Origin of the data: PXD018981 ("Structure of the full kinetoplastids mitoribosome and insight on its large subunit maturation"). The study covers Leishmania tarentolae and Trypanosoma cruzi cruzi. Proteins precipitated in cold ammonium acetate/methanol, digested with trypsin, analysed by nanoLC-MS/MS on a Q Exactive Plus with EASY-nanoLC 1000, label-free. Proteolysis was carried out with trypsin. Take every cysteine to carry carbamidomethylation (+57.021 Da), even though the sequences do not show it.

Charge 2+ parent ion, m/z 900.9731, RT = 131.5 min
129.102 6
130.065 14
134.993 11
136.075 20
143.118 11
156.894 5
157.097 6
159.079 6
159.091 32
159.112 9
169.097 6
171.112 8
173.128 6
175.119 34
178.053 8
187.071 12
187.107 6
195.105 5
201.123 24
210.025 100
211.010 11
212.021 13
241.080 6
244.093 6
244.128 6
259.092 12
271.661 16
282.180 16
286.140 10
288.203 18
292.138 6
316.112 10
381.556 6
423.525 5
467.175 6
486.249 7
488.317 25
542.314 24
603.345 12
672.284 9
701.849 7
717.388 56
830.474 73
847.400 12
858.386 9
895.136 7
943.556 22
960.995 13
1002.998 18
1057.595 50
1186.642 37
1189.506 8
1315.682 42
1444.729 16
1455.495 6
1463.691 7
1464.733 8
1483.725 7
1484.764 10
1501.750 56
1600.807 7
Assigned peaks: 129.10: internal VG-CO, 157.10: internal VG, 159.11: internal SV-CO, 169.10: internal SV-H2O, 173.13: a2, 175.12: y1, 187.07: internal GE, 187.11: internal SV, 201.12: b2, 241.08: internal EE-H2O, 244.09: internal EN, 244.13: internal SVG, 259.09: internal EE, 282.18: b3-H2O, 286.14: internal VGE, 288.20: y2, 316.11: internal GEE, 486.25: b5, 488.32: y4, 603.35: y5, 717.39: y6, 830.47: y7, 858.39: b8, 943.56: y8, 1057.60: y9, 1186.64: y10, 1315.68: y11, 1444.73: y12, 1483.73: y13-H2O, 1501.75: y13, 1600.81: y14
Potential peptides:
  LSVGEEENLLNDSIIR - 99%
Modifications: none; Explained intensity: 60%; Bonds covered: 13 of 15; Precursor neutral mass: 1799.932 Da; Order not fixed by the main ion series: L1-S2, S13-I14